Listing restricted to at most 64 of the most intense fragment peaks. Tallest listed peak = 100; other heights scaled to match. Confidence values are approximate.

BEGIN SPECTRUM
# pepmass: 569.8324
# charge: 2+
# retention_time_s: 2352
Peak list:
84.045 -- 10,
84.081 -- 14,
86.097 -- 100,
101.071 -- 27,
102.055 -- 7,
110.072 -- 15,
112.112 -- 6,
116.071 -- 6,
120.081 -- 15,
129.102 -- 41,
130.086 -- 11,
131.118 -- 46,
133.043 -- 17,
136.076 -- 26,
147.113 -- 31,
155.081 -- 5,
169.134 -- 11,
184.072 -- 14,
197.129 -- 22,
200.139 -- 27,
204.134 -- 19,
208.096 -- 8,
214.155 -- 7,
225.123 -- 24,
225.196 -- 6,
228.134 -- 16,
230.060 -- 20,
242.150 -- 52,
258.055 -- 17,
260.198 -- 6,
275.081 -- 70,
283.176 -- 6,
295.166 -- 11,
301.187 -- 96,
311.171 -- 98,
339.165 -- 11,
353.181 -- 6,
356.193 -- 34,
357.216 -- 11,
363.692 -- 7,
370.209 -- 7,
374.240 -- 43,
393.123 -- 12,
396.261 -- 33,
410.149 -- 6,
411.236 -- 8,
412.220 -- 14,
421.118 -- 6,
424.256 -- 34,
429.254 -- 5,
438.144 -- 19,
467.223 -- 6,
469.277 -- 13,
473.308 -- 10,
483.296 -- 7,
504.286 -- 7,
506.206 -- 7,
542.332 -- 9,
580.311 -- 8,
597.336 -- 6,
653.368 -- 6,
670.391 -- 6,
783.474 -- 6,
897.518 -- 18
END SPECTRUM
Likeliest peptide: QINLQPANLK
Reliability: likely
Observed mass: 1137.650 Da
Matched peaks:
| m/z | ion |
|---|---|
| 84.045 | immonium Q-NH3 |
| 84.081 | immonium K-NH3 |
| 86.097 | immonium L/I |
| 101.071 | a(1)+ |
| 129.102 | y(1)-H2O+ |
| 130.086 | y(1)-NH3+ |
| 147.113 | y(1)+ |
| 214.155 | a(2)+ |
| 225.123 | b(2)-NH3+ |
| 242.150 | b(2)+ |
| 260.198 | y(2)+ |
| 339.165 | b(3)-NH3+ |
| 356.193 | b(3)+ |
| 357.216 | y(3)-NH3+ |
| 374.240 | y(3)+ |
| 469.277 | b(4)+ |
| 542.332 | y(5)+ |
| 580.311 | b(5)-NH3+ |
| 597.336 | b(5)+ |
| 653.368 | y(6)-NH3+ |
| 670.391 | y(6)+ |
| 783.474 | y(7)+ |
| 897.518 | y(8)+ |

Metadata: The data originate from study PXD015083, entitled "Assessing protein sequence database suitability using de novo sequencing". Sample conditions: organism: Leucoraja erinacea (little skate); material: ampullae of Lorenzini hydrogel; extract: tryptic digest, MCX solid phase extraction. Protease for the digest: trypsin. Note that fragmentation was by HCD.